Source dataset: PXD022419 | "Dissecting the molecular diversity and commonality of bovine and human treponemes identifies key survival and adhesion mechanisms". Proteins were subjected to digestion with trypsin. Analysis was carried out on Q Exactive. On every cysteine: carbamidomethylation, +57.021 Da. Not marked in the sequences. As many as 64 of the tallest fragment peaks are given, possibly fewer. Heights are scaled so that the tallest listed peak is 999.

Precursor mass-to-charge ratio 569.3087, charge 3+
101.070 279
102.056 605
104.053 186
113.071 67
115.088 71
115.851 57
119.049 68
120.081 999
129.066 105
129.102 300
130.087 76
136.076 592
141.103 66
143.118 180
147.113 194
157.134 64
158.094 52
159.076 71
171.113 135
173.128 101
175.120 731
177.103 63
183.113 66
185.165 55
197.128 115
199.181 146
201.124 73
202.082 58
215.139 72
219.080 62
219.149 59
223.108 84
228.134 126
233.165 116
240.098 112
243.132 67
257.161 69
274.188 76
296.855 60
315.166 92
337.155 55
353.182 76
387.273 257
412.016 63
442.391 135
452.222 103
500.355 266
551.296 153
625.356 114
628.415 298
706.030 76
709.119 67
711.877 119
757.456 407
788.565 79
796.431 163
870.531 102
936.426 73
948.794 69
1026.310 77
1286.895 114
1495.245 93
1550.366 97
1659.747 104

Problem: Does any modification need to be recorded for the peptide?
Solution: None.

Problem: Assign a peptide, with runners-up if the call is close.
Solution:
#1 LNSYQTEIEQLLVR: 99%

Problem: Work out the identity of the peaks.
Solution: 101.070 [Imm-Q] | 102.056 [Imm-E] | 136.076 [Imm-Y] | 158.094 [y1-NH3+] | 175.120 [y1+] | 228.134 [b2+] | 257.161 [y2-NH3+] | 274.188 [y2+] | 315.166 [b3+] | 387.273 [y3+] | 500.355 [y4+] | 628.415 [y5+] | 757.456 [y6+] | 870.531 [y7+]